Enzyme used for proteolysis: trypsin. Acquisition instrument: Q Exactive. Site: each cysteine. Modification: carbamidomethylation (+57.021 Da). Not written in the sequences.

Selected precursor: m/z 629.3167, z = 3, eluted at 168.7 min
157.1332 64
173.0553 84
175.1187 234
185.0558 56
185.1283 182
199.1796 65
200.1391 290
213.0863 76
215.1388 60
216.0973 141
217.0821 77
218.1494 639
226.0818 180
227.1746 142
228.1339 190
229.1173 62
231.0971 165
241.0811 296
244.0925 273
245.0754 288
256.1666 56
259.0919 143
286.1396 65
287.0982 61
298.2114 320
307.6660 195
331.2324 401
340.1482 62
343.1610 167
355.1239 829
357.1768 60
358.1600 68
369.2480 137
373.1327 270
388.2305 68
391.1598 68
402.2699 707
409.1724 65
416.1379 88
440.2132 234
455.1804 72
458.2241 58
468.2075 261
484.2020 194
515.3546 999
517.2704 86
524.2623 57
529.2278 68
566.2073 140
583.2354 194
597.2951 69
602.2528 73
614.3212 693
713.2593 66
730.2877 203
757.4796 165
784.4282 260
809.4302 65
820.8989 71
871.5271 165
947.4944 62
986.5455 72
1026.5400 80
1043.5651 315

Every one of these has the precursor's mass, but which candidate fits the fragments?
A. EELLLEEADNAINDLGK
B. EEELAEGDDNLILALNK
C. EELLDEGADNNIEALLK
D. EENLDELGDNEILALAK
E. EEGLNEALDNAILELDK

D. For the b and y ions, the match counts are 1 for A, 1 for B, 1 for C, 11 for D and 1 for E.

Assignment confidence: confident
Labelled peaks:
  157.1332 int(LA-CO)
  173.0553 int(GD)
  185.1283 int(LA)
  199.1796 int(IL-CO)
  200.1391 y2-H2O
  216.0973 int(EN-CO)
  217.0821 int(DE-CO)
  218.1494 y2
  226.0818 int(EN-H2O)
  227.1746 int(IL)
  228.1339 int(NL)
  229.1173 int(LD)
  231.0971 a2
  241.0811 b2-H2O
  244.0925 int(EN)
  245.0754 int(DE)
  256.1666 int(ALA)
  259.0919 b2
  286.1396 int(LGD)
  287.0982 int(GDN)
  298.2114 int(ILA)
  331.2324 y3
  340.1482 int(LDE-H2O)
  343.1610 int(NLD)
  355.1239 b3-H2O
  357.1768 int(ENL)
  358.1600 int(LDE)
  369.2480 int(LALA)
  373.1327 b3
  402.2699 y4
  416.1379 int(GDNE)
  468.2075 b4-H2O
  515.3546 y5
  583.2354 b5-H2O
  713.2593 b6-NH3
  730.2877 b6
  757.4796 y7
  871.5271 y8
  986.5455 y9
  1026.5400 y10-NH3
  1043.5651 y10